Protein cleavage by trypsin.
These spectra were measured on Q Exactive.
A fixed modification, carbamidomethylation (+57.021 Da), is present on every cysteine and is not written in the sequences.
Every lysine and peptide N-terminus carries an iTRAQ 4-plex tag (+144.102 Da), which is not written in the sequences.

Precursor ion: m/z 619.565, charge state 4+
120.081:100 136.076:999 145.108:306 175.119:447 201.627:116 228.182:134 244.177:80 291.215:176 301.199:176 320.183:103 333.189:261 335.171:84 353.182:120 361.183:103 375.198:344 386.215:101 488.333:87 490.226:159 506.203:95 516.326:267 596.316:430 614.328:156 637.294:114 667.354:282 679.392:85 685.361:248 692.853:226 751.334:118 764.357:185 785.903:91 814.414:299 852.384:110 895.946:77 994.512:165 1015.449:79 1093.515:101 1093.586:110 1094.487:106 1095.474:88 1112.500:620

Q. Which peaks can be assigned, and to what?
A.
  175.119 y1
  375.198 y3
  490.226 y4
  637.294 y5
  751.334 y6
  852.384 y7
  1015.449 y8
  1112.500 y9
  692.853 y10^2+
  785.903 y12^2+
  814.414 y13^2+
  895.946 y14^2+
  333.189 b2
  614.328 b5
  685.361 b6
  1094.487 y9-18
  1095.474 y9-17
  596.316 b5-18
  667.354 b6-18
  353.182 int. PPSA
  516.326 int. GSVK
  120.081 immonium F
  136.076 immonium Y
  145.108 cleaved tag

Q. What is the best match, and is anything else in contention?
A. STPPSAYGSVKPYTNFDAER
P(correct): 99%

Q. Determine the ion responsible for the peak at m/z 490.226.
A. Ion y4 is the peak at m/z 490.226: the last 4 residues (DAER), charge 1+.